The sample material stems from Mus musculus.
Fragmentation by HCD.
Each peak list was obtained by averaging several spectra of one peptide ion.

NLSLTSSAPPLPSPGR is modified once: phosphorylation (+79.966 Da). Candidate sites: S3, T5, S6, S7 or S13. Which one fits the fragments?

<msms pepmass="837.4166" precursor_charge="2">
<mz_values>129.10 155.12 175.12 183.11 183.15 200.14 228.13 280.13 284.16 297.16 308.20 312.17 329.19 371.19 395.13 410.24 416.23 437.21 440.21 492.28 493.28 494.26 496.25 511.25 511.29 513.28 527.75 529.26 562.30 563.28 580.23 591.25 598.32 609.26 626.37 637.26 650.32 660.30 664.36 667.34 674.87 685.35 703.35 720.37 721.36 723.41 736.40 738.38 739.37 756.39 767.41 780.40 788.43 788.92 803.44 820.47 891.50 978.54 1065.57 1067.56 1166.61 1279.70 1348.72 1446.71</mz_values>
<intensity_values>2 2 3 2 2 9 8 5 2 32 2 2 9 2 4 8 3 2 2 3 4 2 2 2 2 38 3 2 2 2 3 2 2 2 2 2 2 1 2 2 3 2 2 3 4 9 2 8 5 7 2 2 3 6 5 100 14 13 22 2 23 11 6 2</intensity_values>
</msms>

On the basis of b3 at 395.13, y12 at 1166.61 and y13 at 1279.70, the site that fits is S3, not T5. S3 accounts for y11 at 1065.57, y12 at 1166.61 and y13 at 1279.70, which S6 cannot do. Localization to S3 is in line with y10 at 978.54, y11 at 1065.57 and y12 at 1166.61; localization to S7 is not. Assigned site S3: NLS[Phospho]LTSSAPPLPSPGR.

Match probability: 99%
Ions assigned: y8 = 820.47; y5 = 513.28; b3-H3PO4 = 297.16; y12 = 1166.61; y11 = 1065.57; y9 = 891.50; y10 = 978.54; y13 = 1279.70; a2 = 200.14; y7 = 723.41; y3 = 329.19; b4-H3PO4 = 410.24; b2 = 228.13; b8-H3PO4 = 756.39; y14-H3PO4 = 1348.72; y8-NH3 = 803.44; b3 = 395.13; parent-H3PO4 2+ = 788.43; internal PPLPS = 492.28; y14-H3PO4 2+ = 674.87; y1 = 175.12; y4 = 416.23; y15 2+ = 780.40; internal PPL = 308.20; b5-H3PO4 = 511.29; b6-H3PO4 = 598.32; b7-H3PO4 = 685.35; y6 = 626.37; y3-NH3 = 312.17; y14 = 1446.71; b5 = 609.26; y5-NH3 = 496.25; b5-H2O = 591.25